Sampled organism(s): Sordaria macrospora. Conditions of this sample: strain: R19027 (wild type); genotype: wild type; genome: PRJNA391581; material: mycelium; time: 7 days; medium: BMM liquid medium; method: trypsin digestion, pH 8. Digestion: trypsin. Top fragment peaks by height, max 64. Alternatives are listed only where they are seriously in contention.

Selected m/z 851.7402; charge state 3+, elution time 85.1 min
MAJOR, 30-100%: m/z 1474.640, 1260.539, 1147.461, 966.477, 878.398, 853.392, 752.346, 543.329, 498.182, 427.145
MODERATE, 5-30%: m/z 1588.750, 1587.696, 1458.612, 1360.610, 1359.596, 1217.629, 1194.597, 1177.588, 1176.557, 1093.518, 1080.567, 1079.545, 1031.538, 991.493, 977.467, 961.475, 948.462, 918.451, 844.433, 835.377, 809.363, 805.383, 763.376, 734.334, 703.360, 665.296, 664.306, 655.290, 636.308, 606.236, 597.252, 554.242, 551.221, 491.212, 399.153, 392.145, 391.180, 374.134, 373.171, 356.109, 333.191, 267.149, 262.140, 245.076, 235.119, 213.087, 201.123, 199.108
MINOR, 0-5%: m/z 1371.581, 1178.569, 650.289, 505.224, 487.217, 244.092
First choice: (pyro)-QEDAAVPHSNDLVDLLTPTYEDK
Confidence: almost certain, 99%
Mods: cyclisation to pyroglutamate on the N-terminus
Bonds covered: 15 of 22
Protein's organism: Sordaria macrospora
Stretches of unproven order: Q1-D3, P7-D11, D22-K23
What each peak is: internal TP at 199.108, a2 at 213.087, internal PH at 235.119, y2 at 262.140, b3 at 356.109, y3-H2O at 373.171, y3 at 391.180, a4 at 399.153, b4 at 427.145, internal PTYE at 491.212, b5 at 498.182, internal PHSND at 551.221, y4 at 554.242, b6 at 597.252, internal PTYED at 606.236, y5 at 655.290, internal PHSNDL at 664.306, y6-H2O at 734.334, y6 at 752.346, y7-H2O at 835.377, y7 at 853.392, y8-H2O at 948.462, y8 at 966.477, b19-H2O^2 at 991.493, y9 at 1079.545, b11 at 1147.461, y10-H2O at 1176.557, y10 at 1194.597, b12 at 1260.539, b13 at 1359.596, b13 M+1 at 1360.610, b14 at 1474.640
Probably co-isolated: EDFLQQNGYSDYDQFC(cam)PIWK (3+), giving b2 at 245.076, y2 at 333.191, b3 at 392.145, b4 at 505.224, y4 at 543.329, y5 at 703.360